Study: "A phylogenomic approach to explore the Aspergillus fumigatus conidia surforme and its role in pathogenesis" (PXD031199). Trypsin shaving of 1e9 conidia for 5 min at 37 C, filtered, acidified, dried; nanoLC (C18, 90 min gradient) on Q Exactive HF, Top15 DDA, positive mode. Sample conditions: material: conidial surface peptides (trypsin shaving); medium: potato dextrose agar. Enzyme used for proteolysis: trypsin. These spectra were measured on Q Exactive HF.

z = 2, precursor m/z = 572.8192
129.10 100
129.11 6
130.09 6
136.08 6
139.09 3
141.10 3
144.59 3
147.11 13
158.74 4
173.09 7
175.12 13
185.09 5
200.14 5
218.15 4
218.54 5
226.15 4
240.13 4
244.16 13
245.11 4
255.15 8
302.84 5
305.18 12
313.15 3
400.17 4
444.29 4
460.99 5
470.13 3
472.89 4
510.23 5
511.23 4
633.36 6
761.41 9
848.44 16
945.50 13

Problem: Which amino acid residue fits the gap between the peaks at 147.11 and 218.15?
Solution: The distance between the peaks is 71.04, which fits the residue mass of alanine (A), 71.04.

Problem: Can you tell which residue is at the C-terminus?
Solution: Lysine [K].

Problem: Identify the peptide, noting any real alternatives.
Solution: {"KAPSGANTISAK": "high"}

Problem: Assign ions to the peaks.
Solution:
| m/z | ion |
|---|---|
| 147.11 | y(1) |
| 218.15 | y(2) |
| 305.18 | y(3) |
| 633.36 | y(6) |
| 761.41 | y(8) |
| 848.44 | y(9) |
| 945.50 | y(10) |
| 200.14 | b(2) |
| 129.10 | y(1)-H2O |
| 130.09 | y(1)-NH3 |

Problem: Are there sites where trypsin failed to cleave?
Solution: 1, namely after K1.

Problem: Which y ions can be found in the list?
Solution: y1, y2, y3, y6, y8, y9 and y10.

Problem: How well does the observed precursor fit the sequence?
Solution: The theoretical value, m/z 572.8197, yields a relative error of -0.8 ppm.

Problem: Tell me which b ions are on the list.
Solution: b2.